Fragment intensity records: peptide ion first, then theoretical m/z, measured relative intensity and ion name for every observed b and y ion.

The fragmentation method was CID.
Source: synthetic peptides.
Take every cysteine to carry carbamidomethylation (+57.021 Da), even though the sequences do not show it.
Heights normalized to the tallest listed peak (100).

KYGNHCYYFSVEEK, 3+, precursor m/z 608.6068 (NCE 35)
175.097	1	b3++
232.119	1	b4++
276.155	12	y2
292.166	2	b2
296.153	4	y5++
300.648	2	b5++
349.187	1	b3
369.687	1	y6++
380.663	10	b6++
405.198	3	y3
451.219	2	y7++
462.195	24	b7++
463.230	3	b4
504.266	5	y4
532.750	1	y8++
543.727	31	b8++
591.298	31	y5
600.289	29	b5
612.766	1	y9++
617.261	5	b9++
660.777	6	b10++
681.295	4	y10++
710.311	8	b11++
738.317	45	y11++
738.367	45	y6
760.320	4	b6
766.827	22	y12++
774.832	34	b12++
839.354	15	b13++
848.359	100	y13++
901.430	37	y7
923.383	2	b7
1064.494	13	y8
1086.446	3	b8
1224.524	5	y9
1233.515	1	b9
1320.547	1	b10
1361.583	1	y10
1419.615	1	b11
1548.658	1	b12

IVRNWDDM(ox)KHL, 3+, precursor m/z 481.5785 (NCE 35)
185.134	16	b3++
199.132	1	y3++
213.160	9	b2
242.156	2	b4++
269.161	13	y2
272.649	43	y4++
330.163	45	y5++
335.195	6	b5++
369.261	6	b3
387.676	6	y6++
392.709	23	b6++
397.256	7	y3
450.222	14	b7++
537.737	2	y8++
544.291	7	y4
587.787	6	b9++
615.788	80	y9++
656.317	46	b10++
659.318	19	y5
665.322	100	y10++
669.383	5	b5
774.345	6	y6
784.410	35	b6
899.437	30	b7
960.424	1	y7
1046.472	1	b8
1074.467	1	y8
1174.567	4	b9

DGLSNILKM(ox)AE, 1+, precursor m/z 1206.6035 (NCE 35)
366.133	2	y3
373.172	1	b4
487.215	2	b5
494.228	22	y4
600.299	22	b6
607.312	26	y5
713.383	40	b7
720.396	8	y6
834.439	10	y7
841.478	21	b8
921.471	12	y8
988.513	56	b9
1034.555	4	y9
1059.550	75	b10
1091.577	100	y10

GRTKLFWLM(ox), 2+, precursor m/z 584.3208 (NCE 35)
166.053	3	y1
214.130	3	b2
279.137	22	y2
315.178	2	b3
352.216	1	b6++
427.236	2	y6++
443.272	13	b4
445.256	16	b7++
465.217	14	y3
477.760	1	y7++
501.798	100	b8++
555.810	25	y8++
556.357	72	b5
612.285	7	y4
703.425	37	b6
725.369	4	y5
853.464	2	y6
889.504	36	b7
954.512	3	y7
1002.588	34	b8

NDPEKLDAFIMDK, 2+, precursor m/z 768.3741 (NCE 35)
230.077	1	b2
262.140	2	y2
327.130	1	b3
349.179	1	b6++
393.180	5	y3
406.693	1	b7++
420.202	1	y7++
442.211	1	b8++
456.173	1	b4
506.264	3	y4
515.746	1	b9++
540.792	2	y9++
572.288	1	b10++
584.267	4	b5
605.313	1	y10++
653.839	100	y11++
695.321	1	b12++
697.352	3	b6
711.353	4	y12++
724.370	11	y6
812.378	4	b7
839.397	10	y7
883.416	1	b8
952.481	13	y8
1030.484	4	b9
1080.576	7	y9
1143.568	4	b10
1209.618	2	y10
1274.609	2	b11
1306.671	5	y11
1389.635	4	b12

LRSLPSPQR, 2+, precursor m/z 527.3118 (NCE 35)
175.119	24	y1
244.135	3	y4++
270.192	24	b2
284.184	2	b5++
292.661	2	y5++
303.178	3	y2
327.700	2	b6++
349.203	1	y6++
357.224	13	b3
376.227	3	b7++
392.719	1	y7++
400.230	15	y3
440.256	6	b8++
470.309	45	b4
487.262	16	y4
567.361	13	b5
584.315	93	y5
654.393	70	b6
697.399	30	y6
751.446	5	b7
784.431	100	y7
879.505	57	b8
940.532	1	y8

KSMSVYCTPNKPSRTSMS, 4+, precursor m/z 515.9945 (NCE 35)
216.134	1	b2
237.090	1	y2
267.141	4	b5++
291.139	1	y5++
324.122	3	y3
334.655	12	y6++
336.503	2	y9+++
347.175	3	b3
348.673	13	b6++
368.854	14	y10+++
383.182	8	y7++
402.536	8	y11+++
425.170	16	y4
428.688	36	b7++
432.874	1	b11+++
434.207	10	b4
447.229	4	y8++
455.880	24	y12+++
465.225	7	b12+++
479.212	49	b8++
494.236	19	b13+++
504.251	59	y9++
510.234	4	y13+++
533.275	45	b5
546.269	5	b14+++
552.777	100	y10++
572.268	11	y15+++
581.271	5	y5
603.301	74	y11++
608.963	19	b16+++
615.948	8	y16+++
648.807	6	b11++
683.316	60	y12++
696.339	13	b6
697.334	4	b12++
740.850	1	b13++
764.848	34	y13++
765.356	34	y7
814.382	1	y14++
818.900	1	b14++
856.369	3	b7
869.424	1	b15++
893.451	1	y8
912.940	1	b16++
923.418	1	y16++
957.417	3	b8
978.460	1	b17++
1054.470	1	b9
1104.547	1	y10

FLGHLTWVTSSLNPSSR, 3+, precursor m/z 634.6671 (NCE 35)
223.622	2	y4++
228.124	1	b4++
261.160	1	b2
262.151	2	y2
280.643	2	y5++
318.181	1	b3
335.190	1	b6++
337.185	2	y6++
349.183	3	y3
380.701	2	y7++
424.217	7	y8++
428.229	3	b7++
446.236	85	y4
455.240	2	b4
477.763	12	b8++
524.275	4	y10++
528.287	27	b9++
560.279	100	y5
568.324	3	b5
571.803	9	b10++
615.319	28	b11++
617.315	15	y11++
667.839	2	y12++
669.372	4	b6
671.861	33	b12++
673.363	48	y6
724.381	1	y13++
728.883	86	b13++
760.395	26	y7
777.409	3	b14++
821.421	6	y15++
847.427	21	y8
855.451	7	b7
877.963	1	y16++
948.474	15	y9
954.520	20	b8
1047.543	1	y10
1055.567	7	b9
1142.599	2	b10
1229.631	2	b11
1233.622	1	y11
1334.670	1	y12
1342.715	1	b12
1447.754	1	y13
1456.758	1	b13

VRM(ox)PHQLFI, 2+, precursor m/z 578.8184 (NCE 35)
256.177	2	b2
279.170	7	y2
319.166	1	b5++
329.190	1	y5++
383.195	32	b6++
392.254	2	y3
403.212	4	b3
439.737	78	b7++
451.234	1	y7++
500.265	7	b4
513.271	100	b8++
520.313	4	y4
529.284	2	y8++
637.324	13	b5
657.372	1	y5
754.425	4	y6
765.382	11	b6
878.466	9	b7
901.460	2	y7
1025.535	1	b8
1057.561	1	y8

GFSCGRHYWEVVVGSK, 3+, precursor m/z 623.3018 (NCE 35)
205.097	2	b2
234.145	1	y2
245.155	1	y5++
291.166	7	y3
292.129	4	b3
294.689	1	y6++
333.145	1	b6++
359.211	1	y7++
390.235	7	y4
401.674	15	b7++
452.160	2	b4
452.250	2	y8++
483.206	28	b8++
489.303	11	y5
509.181	3	b5
533.782	8	y9++
576.246	29	b9++
588.372	28	y6
602.311	25	y10++
640.767	28	b10++
665.282	5	b6
680.362	5	y11++
690.301	28	b11++
708.873	23	y12++
717.414	35	y7
739.835	28	b12++
788.888	26	y13++
789.370	36	b13++
802.341	20	b7
817.880	6	b14++
832.404	100	y14++
861.396	10	b15++
903.493	30	y8
965.405	6	b8
1066.557	6	y9
1151.484	1	b9
1203.616	1	y10
1379.595	1	b11

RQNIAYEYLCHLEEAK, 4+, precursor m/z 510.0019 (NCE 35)
147.113	1	y1
174.100	1	y3++
200.109	1	b3++
218.150	1	y2
238.621	1	y4++
242.798	17	y6+++
256.651	11	b4++
285.167	1	b2
292.169	24	b5++
295.163	1	y5++
296.141	1	y7+++
333.836	1	y8+++
347.193	1	y3
363.693	1	y6++
373.701	3	b6++
388.190	2	y9+++
399.210	13	b3
431.204	1	y10+++
438.222	6	b7++
443.708	3	y7++
476.235	1	y4
483.563	1	b11+++
485.559	29	y11+++
500.250	7	y8++
512.294	1	b4
519.754	2	b8++
564.272	1	b13+++
576.296	1	b9++
581.782	18	y9++
583.331	14	b5
589.319	1	y5
607.286	1	b14+++
627.633	1	y15+++
646.303	21	y10++
656.311	1	b10++
724.841	1	b11++
726.378	1	y6
727.835	100	y11++
746.394	1	b6
763.353	29	y12++
781.383	1	b12++
845.904	1	b13++
875.437	1	b7
876.917	1	y14++
886.409	1	y7
910.425	1	b14++
945.944	1	b15++
1038.500	1	b8
1162.556	1	y9
1311.615	1	b10

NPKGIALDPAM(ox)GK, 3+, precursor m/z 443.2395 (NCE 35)
147.113	1	y1
199.113	1	b4++
204.134	1	y2
211.607	1	y4++
212.103	1	b2
260.133	67	y5++
291.174	3	b6++
317.647	28	y6++
340.198	1	b3
347.716	18	b7++
351.170	1	y3
374.189	8	y7++
397.219	2	b4
405.229	100	b8++
409.707	2	y8++
422.207	7	y4
453.756	1	b9++
466.250	1	y9++
489.274	1	b10++
494.760	1	y10++
510.303	2	b5
519.260	70	y5
558.808	1	y11++
562.792	2	b11++
581.341	20	b6
607.334	2	y12++
634.286	23	y6
694.425	12	b7
747.371	2	y7
809.452	21	b8
818.408	1	y8